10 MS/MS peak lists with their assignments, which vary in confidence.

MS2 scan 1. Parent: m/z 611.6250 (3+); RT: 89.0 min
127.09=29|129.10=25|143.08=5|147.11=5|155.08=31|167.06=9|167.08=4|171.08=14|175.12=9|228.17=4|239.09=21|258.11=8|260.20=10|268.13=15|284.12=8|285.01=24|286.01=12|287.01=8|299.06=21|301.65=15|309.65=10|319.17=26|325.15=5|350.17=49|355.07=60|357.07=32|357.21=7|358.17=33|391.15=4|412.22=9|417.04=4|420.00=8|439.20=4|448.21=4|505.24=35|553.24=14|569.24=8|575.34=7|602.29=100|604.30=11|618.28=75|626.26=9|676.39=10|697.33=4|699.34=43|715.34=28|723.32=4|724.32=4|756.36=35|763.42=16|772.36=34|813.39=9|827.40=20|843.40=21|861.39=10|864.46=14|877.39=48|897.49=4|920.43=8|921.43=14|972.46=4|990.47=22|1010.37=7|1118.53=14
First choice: GPP[Oxidation]GPM[Oxidation]GPPGLAGPP[Oxidation]GESGR (possible, 40%) / GPP[Oxidation]GP[Oxidation]MGPPGLAGPP[Oxidation]GESGR (unlikely, 15%) / GP[Oxidation]P[Oxidation]GPMGPPGLAGPP[Oxidation]GESGR (unlikely, 5%)
Fragment annotation, assuming the first:
127.09=29 "a2"|129.10=25 "?"|143.08=5 "P[Oxidation]G-CO internal"|147.11=5 "?"|155.08=31 "b2"|167.06=9 "?"|167.08=4 "?"|171.08=14 "P[Oxidation]G internal"|175.12=9 "y1"|228.17=4 "?"|239.09=21 "?"|258.11=8 "?"|260.20=10 "?"|268.13=15 "b3"|284.12=8 "?"|285.01=24 "?"|286.01=12 "?"|287.01=8 "?"|299.06=21 "?"|301.65=15 "?"|309.65=10 "y6^2"|319.17=26 "y3"|325.15=5 "b4"|350.17=49 "?"|355.07=60 "?"|357.07=32 "?"|357.21=7 "?"|358.17=33 "y7^2"|391.15=4 "?"|412.22=9 "?"|417.04=4 "?"|420.00=8 "?"|439.20=4 "?"|448.21=4 "y4"|505.24=35 "y5"|553.24=14 "PM[Oxidation]GPPG internal"|569.24=8 "b6"|575.34=7 "?"|602.29=100 "?"|604.30=11 "y13^2"|618.28=75 "y6"|626.26=9 "b7"|676.39=10 "?"|697.33=4 "?"|699.34=43 "?"|715.34=28 "y7"|723.32=4 "?"|724.32=4 "?"|756.36=35 "?"|763.42=16 "?"|772.36=34 "y8"|813.39=9 "b10-CH4SO"|827.40=20 "?"|843.40=21 "y9"|861.39=10 "?"|864.46=14 "?"|877.39=48 "b10"|897.49=4 "?"|920.43=8 "?"|921.43=14 "?"|972.46=4 "b11-H2O"|990.47=22 "b11"|1010.37=7 "?"|1118.53=14 "b13"

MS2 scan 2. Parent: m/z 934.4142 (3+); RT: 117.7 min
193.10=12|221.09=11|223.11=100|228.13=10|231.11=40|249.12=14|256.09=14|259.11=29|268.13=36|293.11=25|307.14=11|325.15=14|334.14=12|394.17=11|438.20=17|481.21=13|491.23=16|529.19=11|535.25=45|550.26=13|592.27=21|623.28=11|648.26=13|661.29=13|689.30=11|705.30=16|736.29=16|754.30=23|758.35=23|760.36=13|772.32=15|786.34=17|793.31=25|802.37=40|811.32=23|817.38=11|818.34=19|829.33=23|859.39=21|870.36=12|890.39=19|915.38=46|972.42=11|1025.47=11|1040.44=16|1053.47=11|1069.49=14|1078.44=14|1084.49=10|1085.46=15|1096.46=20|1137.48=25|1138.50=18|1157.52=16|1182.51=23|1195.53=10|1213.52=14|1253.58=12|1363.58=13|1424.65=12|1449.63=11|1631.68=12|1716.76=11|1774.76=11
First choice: unknown

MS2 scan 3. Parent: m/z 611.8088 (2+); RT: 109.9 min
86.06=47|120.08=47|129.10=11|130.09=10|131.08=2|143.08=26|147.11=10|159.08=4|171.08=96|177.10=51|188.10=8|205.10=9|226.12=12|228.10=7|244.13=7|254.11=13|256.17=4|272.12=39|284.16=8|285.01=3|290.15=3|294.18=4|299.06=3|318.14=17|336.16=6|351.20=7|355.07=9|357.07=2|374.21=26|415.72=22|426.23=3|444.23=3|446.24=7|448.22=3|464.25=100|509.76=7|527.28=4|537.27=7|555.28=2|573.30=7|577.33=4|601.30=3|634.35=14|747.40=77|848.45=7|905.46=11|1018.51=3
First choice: GFP[Oxidation]GTP[Oxidation]GLP[Oxidation]GFK (probable, 90%)
Fragment annotation:
86.06=47 "?"|120.08=47 "immonium F"|129.10=11 "y1-H2O"|130.09=10 "y1-NH3"|131.08=2 "GT-CO internal"|143.08=26 "P[Oxidation]G-CO internal"|147.11=10 "y1"|159.08=4 "GT internal"|171.08=96 "P[Oxidation]G internal"|177.10=51 "a2"|188.10=8 "?"|205.10=9 "b2"|226.12=12 "?"|228.10=7 "?"|244.13=7 "?"|254.11=13 "P[Oxidation]GT-H2O internal"|256.17=4 "?"|272.12=39 "P[Oxidation]GT internal"|284.16=8 "P[Oxidation]GL internal"|285.01=3 "?"|290.15=3 "a3"|294.18=4 "y2"|299.06=3 "?"|318.14=17 "b3"|336.16=6 "?"|351.20=7 "y3"|355.07=9 "?"|357.07=2 "?"|374.21=26 "y7^2"|415.72=22 "y8-H2O^2"|426.23=3 "?"|444.23=3 "y9-H2O^2"|446.24=7 "y4-H2O"|448.22=3 "?"|464.25=100 "y4"|509.76=7 "y10^2"|527.28=4 "?"|537.27=7 "?"|555.28=2 "?"|573.30=7 "?"|577.33=4 "y5"|601.30=3 "P[Oxidation]GLP[Oxidation]GF internal"|634.35=14 "y6"|747.40=77 "y7"|848.45=7 "y8"|905.46=11 "y9"|1018.51=3 "y10"

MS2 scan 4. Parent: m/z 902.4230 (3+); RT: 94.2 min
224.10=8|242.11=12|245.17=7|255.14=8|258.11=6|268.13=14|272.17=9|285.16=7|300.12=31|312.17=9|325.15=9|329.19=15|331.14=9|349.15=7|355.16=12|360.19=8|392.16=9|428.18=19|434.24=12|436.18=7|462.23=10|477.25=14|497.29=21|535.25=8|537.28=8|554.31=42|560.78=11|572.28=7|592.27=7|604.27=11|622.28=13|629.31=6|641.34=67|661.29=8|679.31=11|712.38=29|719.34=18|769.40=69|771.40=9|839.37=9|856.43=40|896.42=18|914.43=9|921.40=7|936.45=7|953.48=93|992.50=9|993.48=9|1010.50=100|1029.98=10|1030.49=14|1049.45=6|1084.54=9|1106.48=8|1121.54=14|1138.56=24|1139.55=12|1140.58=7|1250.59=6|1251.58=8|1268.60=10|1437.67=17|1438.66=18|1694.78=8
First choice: GFSGLQGPP[Oxidation]GPP[Oxidation]GSP[Oxidation]GEQGPSGASGPAGPR (likely, 65%)
Fragment annotation:
224.10=8 "GPS-H2O internal"|242.11=12 "GPS internal"|245.17=7 "?"|255.14=8 "y2-NH3"|258.11=6 "EQ internal"|268.13=14 "GPP[Oxidation] internal"|272.17=9 "y2"|285.16=7 "?"|300.12=31 "P[Oxidation]GE internal"|312.17=9 "y3-NH3"|325.15=9 "GPP[Oxidation]G internal"|329.19=15 "y3"|331.14=9 "b4-H2O"|349.15=7 "b4"|355.16=12 "PP[Oxidation]GS internal"|360.19=8 "?"|392.16=9 "?"|428.18=19 "P[Oxidation]GEQ internal"|434.24=12 "a5"|436.18=7 "?"|462.23=10 "b5"|477.25=14 "y11^2"|497.29=21 "y5"|535.25=8 "PP[Oxidation]GPP[Oxidation]G internal"|537.28=8 "y6-NH3"|554.31=42 "y6"|560.78=11 "y13-H2O^2"|572.28=7 "b6-H2O"|592.27=7 "?"|604.27=11 "?"|622.28=13 "?"|629.31=6 "b7-H2O"|641.34=67 "y7"|661.29=8 "?"|679.31=11 "?"|712.38=29 "y8"|719.34=18 "y16^2"|769.40=69 "y9"|771.40=9 "?"|839.37=9 "y19-NH3^2"|856.43=40 "y10"|896.42=18 "y20^2"|914.43=9 "b10"|921.40=7 "?"|936.45=7 "y11-NH3"|953.48=93 "y11"|992.50=9 "y12-H2O"|993.48=9 "b11-H2O"|1010.50=100 "y12"|1029.98=10 "y23^2"|1030.49=14 "y23^2 13C"|1049.45=6 "?"|1084.54=9 "?"|1106.48=8 "?"|1121.54=14 "y13-NH3"|1138.56=24 "y13"|1139.55=12 "?"|1140.58=7 "?"|1250.59=6 "b14-H2O"|1251.58=8 "b14-NH3"|1268.60=10 "b14"|1437.67=17 "y16"|1438.66=18 "b16"|1694.78=8 "y19"

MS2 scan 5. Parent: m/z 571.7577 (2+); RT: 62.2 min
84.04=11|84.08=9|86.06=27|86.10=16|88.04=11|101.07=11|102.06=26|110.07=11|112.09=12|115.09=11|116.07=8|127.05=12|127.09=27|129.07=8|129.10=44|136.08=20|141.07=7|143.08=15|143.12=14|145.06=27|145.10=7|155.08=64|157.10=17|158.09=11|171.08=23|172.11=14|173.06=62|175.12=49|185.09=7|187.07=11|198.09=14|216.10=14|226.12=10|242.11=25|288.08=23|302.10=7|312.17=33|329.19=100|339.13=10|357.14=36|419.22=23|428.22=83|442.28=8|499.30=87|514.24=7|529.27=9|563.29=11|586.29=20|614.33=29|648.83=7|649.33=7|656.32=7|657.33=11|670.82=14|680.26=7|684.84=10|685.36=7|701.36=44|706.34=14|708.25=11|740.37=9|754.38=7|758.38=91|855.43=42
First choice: DGN[Deamidated]PGSDGLPGR (confident, 99%)
Fragment annotation:
84.04=11 "?"|84.08=9 "?"|86.06=27 "?"|86.10=16 "immonium L/I"|88.04=11 "a1"|101.07=11 "?"|102.06=26 "?"|110.07=11 "?"|112.09=12 "immonium R-NH3"|115.09=11 "?"|116.07=8 "?"|127.05=12 "?"|127.09=27 "PG-CO internal"|129.07=8 "?"|129.10=44 "?"|136.08=20 "?"|141.07=7 "?"|143.08=15 "?"|143.12=14 "?"|145.06=27 "a2"|145.10=7 "?"|155.08=64 "PG internal"|157.10=17 "?"|158.09=11 "y1-NH3"|171.08=23 "?"|172.11=14 "?"|173.06=62 "b2"|175.12=49 "y1"|185.09=7 "?"|187.07=11 "?"|198.09=14 "?"|216.10=14 "?"|226.12=10 "?"|242.11=25 "PGS internal"|288.08=23 "b3"|302.10=7 "?"|312.17=33 "y3-NH3"|329.19=100 "y3"|339.13=10 "?"|357.14=36 "N[Deamidated]PGS internal"|419.22=23 "y9-H2O^2"|428.22=83 "y9^2"|442.28=8 "y4"|499.30=87 "y5"|514.24=7 "?"|529.27=9 "?"|563.29=11 "?"|586.29=20 "?"|614.33=29 "y6"|648.83=7 "?"|649.33=7 "?"|656.32=7 "?"|657.33=11 "?"|670.82=14 "?"|680.26=7 "?"|684.84=10 "?"|685.36=7 "?"|701.36=44 "y7"|706.34=14 "?"|708.25=11 "?"|740.37=9 "y8-H2O"|754.38=7 "?"|758.38=91 "y8"|855.43=42 "y9"

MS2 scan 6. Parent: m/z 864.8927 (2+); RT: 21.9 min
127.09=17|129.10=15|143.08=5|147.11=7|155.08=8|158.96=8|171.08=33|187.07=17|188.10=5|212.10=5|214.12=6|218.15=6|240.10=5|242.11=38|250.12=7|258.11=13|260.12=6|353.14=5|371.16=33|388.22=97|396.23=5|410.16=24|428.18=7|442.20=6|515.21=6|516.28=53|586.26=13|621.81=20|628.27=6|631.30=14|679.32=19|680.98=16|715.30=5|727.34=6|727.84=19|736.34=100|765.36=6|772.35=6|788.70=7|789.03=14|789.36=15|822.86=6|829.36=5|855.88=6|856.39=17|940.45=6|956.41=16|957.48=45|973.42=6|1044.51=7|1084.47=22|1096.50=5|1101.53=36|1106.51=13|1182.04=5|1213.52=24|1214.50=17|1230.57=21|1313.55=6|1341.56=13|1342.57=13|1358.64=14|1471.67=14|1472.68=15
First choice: EGAP[Oxidation]GAEGSPGRDGSP[Oxidation]GAK (likely, 75%)
Fragment annotation:
127.09=17 "PG-CO internal"|129.10=15 "y1-H2O"|143.08=5 "P[Oxidation]G-CO internal"|147.11=7 "y1"|155.08=8 "PG internal"|158.96=8 "?"|171.08=33 "P[Oxidation]G internal"|187.07=17 "b2"|188.10=5 "?"|212.10=5 "?"|214.12=6 "?"|218.15=6 "y2"|240.10=5 "b3-H2O"|242.11=38 "GAP[Oxidation] internal"|250.12=7 "?"|258.11=13 "b3"|260.12=6 "?"|353.14=5 "?"|371.16=33 "b4"|388.22=97 "y4"|396.23=5 "?"|410.16=24 "b5-H2O"|428.18=7 "b5"|442.20=6 "?"|515.21=6 "P[Oxidation]GAEGS internal"|516.28=53 "?"|586.26=13 "?"|621.81=20 "?"|628.27=6 "?"|631.30=14 "?"|679.32=19 "?"|680.98=16 "?"|715.30=5 "?"|727.34=6 "y16-H2O^2"|727.84=19 "?"|736.34=100 "y16^2"|765.36=6 "?"|772.35=6 "?"|788.70=7 "?"|789.03=14 "?"|789.36=15 "?"|822.86=6 "?"|829.36=5 "?"|855.88=6 "?"|856.39=17 "?"|940.45=6 "y10-NH3"|956.41=16 "?"|957.48=45 "y10"|973.42=6 "?"|1044.51=7 "y11"|1084.47=22 "?"|1096.50=5 "?"|1101.53=36 "y12"|1106.51=13 "?"|1182.04=5 "?"|1213.52=24 "?"|1214.50=17 "?"|1230.57=21 "y13"|1313.55=6 "?"|1341.56=13 "b15"|1342.57=13 "b15 13C"|1358.64=14 "y15"|1471.67=14 "y16"|1472.68=15 "y16 13C"

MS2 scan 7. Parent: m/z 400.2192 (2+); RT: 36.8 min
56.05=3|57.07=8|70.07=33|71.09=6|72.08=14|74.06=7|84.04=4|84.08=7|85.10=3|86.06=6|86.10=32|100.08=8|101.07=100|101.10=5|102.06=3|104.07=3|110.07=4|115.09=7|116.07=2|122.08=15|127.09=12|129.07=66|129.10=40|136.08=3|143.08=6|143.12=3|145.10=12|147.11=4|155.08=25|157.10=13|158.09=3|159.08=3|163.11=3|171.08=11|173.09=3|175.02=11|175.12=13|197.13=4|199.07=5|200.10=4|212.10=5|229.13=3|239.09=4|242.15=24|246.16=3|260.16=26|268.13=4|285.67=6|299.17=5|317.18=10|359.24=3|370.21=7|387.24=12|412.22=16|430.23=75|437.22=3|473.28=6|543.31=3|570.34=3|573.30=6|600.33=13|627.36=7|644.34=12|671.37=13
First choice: GAAGLP[Oxidation]GP[Oxidation]K (likely, 75%)
Fragment annotation:
56.05=3 "?"|57.07=8 "?"|70.07=33 "immonium P"|71.09=6 "?"|72.08=14 "?"|74.06=7 "?"|84.04=4 "?"|84.08=7 "immonium K-NH3"|85.10=3 "?"|86.06=6 "?"|86.10=32 "immonium L/I"|100.08=8 "?"|101.07=100 "a2"|101.10=5 "?"|102.06=3 "?"|104.07=3 "?"|110.07=4 "?"|115.09=7 "AA-CO internal"|116.07=2 "?"|122.08=15 "?"|127.09=12 "?"|129.07=66 "b2"|129.10=40 "y1-H2O"|136.08=3 "?"|143.08=6 "AA internal"|143.12=3 "?"|145.10=12 "?"|147.11=4 "y1"|155.08=25 "?"|157.10=13 "?"|158.09=3 "?"|159.08=3 "?"|163.11=3 "?"|171.08=11 "P[Oxidation]G internal"|173.09=3 "?"|175.02=11 "?"|175.12=13 "?"|197.13=4 "?"|199.07=5 "?"|200.10=4 "b3"|212.10=5 "?"|229.13=3 "?"|239.09=4 "?"|242.15=24 "y2-H2O"|246.16=3 "?"|260.16=26 "y2"|268.13=4 "?"|285.67=6 "?"|299.17=5 "y3-H2O"|317.18=10 "y3"|359.24=3 "?"|370.21=7 "b5"|387.24=12 "?"|412.22=16 "y4-H2O"|430.23=75 "y4"|437.22=3 "?"|473.28=6 "?"|543.31=3 "y5"|570.34=3 "?"|573.30=6 "?"|600.33=13 "y6"|627.36=7 "?"|644.34=12 "?"|671.37=13 "y7"

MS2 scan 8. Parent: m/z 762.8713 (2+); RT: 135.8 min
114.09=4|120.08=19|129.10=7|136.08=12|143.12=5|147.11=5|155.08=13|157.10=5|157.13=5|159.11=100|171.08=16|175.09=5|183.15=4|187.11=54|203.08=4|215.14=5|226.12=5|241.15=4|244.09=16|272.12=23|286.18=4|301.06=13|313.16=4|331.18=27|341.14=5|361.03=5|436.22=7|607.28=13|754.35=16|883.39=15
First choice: SVVGDALEFGNSW[Oxidation]K (likely, 75%)
Fragment annotation:
114.09=4 "?"|120.08=19 "immonium F"|129.10=7 "y1-H2O"|136.08=12 "?"|143.12=5 "?"|147.11=5 "y1"|155.08=13 "?"|157.10=5 "VG internal"|157.13=5 "?"|159.11=100 "a2"|171.08=16 "?"|175.09=5 "?"|183.15=4 "?"|187.11=54 "b2"|203.08=4 "?"|215.14=5 "?"|226.12=5 "?"|241.15=4 "?"|244.09=16 "GDA internal"|272.12=23 "VGD internal"|286.18=4 "b3"|301.06=13 "?"|313.16=4 "?"|331.18=27 "y2-H2O"|341.14=5 "?"|361.03=5 "?"|436.22=7 "y3"|607.28=13 "y5"|754.35=16 "y6"|883.39=15 "y7"

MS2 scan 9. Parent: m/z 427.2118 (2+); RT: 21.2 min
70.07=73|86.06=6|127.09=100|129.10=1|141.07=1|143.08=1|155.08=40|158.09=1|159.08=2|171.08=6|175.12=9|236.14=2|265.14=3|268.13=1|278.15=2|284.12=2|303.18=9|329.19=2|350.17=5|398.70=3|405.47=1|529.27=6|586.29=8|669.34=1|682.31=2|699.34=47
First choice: GPP[Oxidation]GP[Oxidation]SGPR (likely, 70%) / GPP[Oxidation]GPSGP[Oxidation]R (unlikely, 5%)
Fragment annotation, assuming the first:
70.07=73 "immonium P"|86.06=6 "?"|127.09=100 "a2"|129.10=1 "?"|141.07=1 "?"|143.08=1 "P[Oxidation]G-CO internal"|155.08=40 "b2"|158.09=1 "y1-NH3"|159.08=2 "?"|171.08=6 "P[Oxidation]G internal"|175.12=9 "y1"|236.14=2 "?"|265.14=3 "y5^2"|268.13=1 "b3"|278.15=2 "?"|284.12=2 "P[Oxidation]GP[Oxidation] internal"|303.18=9 "?"|329.19=2 "y3"|350.17=5 "y7^2"|398.70=3 "y8^2"|405.47=1 "?"|529.27=6 "y5"|586.29=8 "y6"|669.34=1 "?"|682.31=2 "y7-NH3"|699.34=47 "y7"

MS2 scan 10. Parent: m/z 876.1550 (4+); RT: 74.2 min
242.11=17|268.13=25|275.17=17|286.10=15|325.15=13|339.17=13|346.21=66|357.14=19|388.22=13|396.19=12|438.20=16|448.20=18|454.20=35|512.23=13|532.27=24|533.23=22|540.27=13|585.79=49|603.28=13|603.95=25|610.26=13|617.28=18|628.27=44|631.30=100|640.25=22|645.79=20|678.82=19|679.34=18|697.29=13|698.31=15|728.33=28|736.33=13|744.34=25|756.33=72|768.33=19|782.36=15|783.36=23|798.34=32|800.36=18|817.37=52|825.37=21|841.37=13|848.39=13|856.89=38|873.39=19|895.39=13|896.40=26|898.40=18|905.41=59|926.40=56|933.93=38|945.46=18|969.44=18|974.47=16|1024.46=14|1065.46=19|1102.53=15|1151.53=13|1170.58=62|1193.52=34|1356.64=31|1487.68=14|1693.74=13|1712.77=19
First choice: GAP[Oxidation]GDRGEP[Oxidation]GPP[Oxidation]GPAGFAGPP[Oxidation]GADGQPGAKGEP[Oxidation]GDAGAK (unlikely, 30%) / GAP[Oxidation]GDRGEP[Oxidation]GPP[Oxidation]GPAGFAGP[Oxidation]PGADGQPGAKGEP[Oxidation]GDAGAK (unlikely, 5%)
Fragment annotation, assuming the first:
242.11=17 "b3"|268.13=25 "P[Oxidation]GP internal"|275.17=17 "y3"|286.10=15 "P[Oxidation]GD internal"|325.15=13 "GPP[Oxidation]G internal"|339.17=13 "P[Oxidation]GPA internal"|346.21=66 "y4"|357.14=19 "AP[Oxidation]GD internal"|388.22=13 "?"|396.19=12 "P[Oxidation]GPAG internal"|438.20=16 "P[Oxidation]GPP[Oxidation]G internal"|448.20=18 "?"|454.20=35 "PP[Oxidation]GAD internal"|512.23=13 "b11^2"|532.27=24 "?"|533.23=22 "?"|540.27=13 "?"|585.79=49 "y13^2"|603.28=13 "?"|603.95=25 "?"|610.26=13 "b7-NH3"|617.28=18 "?"|628.27=44 "P[Oxidation]GDRGE internal"|631.30=100 "y7"|640.25=22 "?"|645.79=20 "b14^2"|678.82=19 "?"|679.34=18 "?"|697.29=13 "?"|698.31=15 "?"|728.33=28 "a8"|736.33=13 "?"|744.34=25 "?"|756.33=72 "b8"|768.33=19 "?"|782.36=15 "?"|783.36=23 "b17^2"|798.34=32 "?"|800.36=18 "?"|817.37=52 "y9"|825.37=21 "?"|841.37=13 "?"|848.39=13 "?"|856.89=38 "?"|873.39=19 "?"|895.39=13 "?"|896.40=26 "y20-NH3^2"|898.40=18 "a10"|905.41=59 "?"|926.40=56 "b10"|933.93=38 "?"|945.46=18 "y10"|969.44=18 "?"|974.47=16 "?"|1024.46=14 "?"|1065.46=19 "b24-NH3^2"|1102.53=15 "?"|1151.53=13 "?"|1170.58=62 "y13"|1193.52=34 "b13"|1356.64=31 "?"|1487.68=14 "?"|1693.74=13 "?"|1712.77=19 "?"

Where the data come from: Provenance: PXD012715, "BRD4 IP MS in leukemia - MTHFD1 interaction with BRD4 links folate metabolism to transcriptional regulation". This sample is of Homo sapiens origin. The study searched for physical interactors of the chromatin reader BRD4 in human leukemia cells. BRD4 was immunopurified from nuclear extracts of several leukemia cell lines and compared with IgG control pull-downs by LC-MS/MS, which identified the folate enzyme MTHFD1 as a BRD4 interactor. Conditions of this sample: material: nuclear extract of leukemia cells; treatment: IgG control pull-down; extract: BRD4 immunopurification, on-bead digest. Cleaved with trypsin. Fragmentation: HCD; instrument: Q Exactive.